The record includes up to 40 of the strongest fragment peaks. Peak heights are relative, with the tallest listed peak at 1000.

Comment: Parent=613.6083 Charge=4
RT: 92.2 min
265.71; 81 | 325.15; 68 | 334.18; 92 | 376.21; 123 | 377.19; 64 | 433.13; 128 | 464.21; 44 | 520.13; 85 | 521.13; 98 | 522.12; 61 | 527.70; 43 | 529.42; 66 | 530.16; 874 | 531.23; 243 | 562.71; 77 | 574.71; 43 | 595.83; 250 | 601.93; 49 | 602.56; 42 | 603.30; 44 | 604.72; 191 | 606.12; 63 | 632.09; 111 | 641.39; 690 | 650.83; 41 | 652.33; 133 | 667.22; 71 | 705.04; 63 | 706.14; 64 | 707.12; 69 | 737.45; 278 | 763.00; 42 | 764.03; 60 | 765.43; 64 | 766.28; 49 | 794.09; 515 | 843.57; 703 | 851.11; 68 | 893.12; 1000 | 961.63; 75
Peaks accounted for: y3(2+) (265.71), y4(2+) (334.18), y1 (376.21), y2 (433.13), y3 (530.16), y3 M+1 (531.23), y9(2+) (574.71), y10(2+) (632.09), b16(3+) (641.39), b10(2+) (652.33), y4 (667.22), b12(2+) (737.45), b13(2+) (794.09), b14(2+) (843.57), b15(2+) (893.12)
Candidate sequences:
1) [TMT6plex]-GVDRTPYLGDVAIVVHPGK[TMT6plex] - near certain
PTMs: a TMT 6/10/11-plex tag on the N-terminus and a TMT 6/10/11-plex tag on K19; Formula: C106[13C]8H185N27[15N]2O30; Theoretical neutral mass: 2450.4051 Da; Error: -0.4 ppm; Matched intensity: 73%; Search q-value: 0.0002; From protein: Dihydropyrimidinase-related protein 5 (Dpysl5, Q9EQF6); Location: 486-504; Taxon: Mus musculus; Stretches of unproven order: G1-G9, V11-A12

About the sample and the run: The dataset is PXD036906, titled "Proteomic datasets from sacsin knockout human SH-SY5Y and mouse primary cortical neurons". The sample material stems from Mus musculus. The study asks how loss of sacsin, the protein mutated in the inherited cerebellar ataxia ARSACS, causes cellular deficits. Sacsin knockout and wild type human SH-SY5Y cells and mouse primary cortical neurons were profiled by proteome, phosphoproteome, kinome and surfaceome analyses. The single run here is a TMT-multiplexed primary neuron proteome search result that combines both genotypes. The protease here was trypsin. Acquired with CID fragmentation. Fragment tolerance: 0.5 m/z.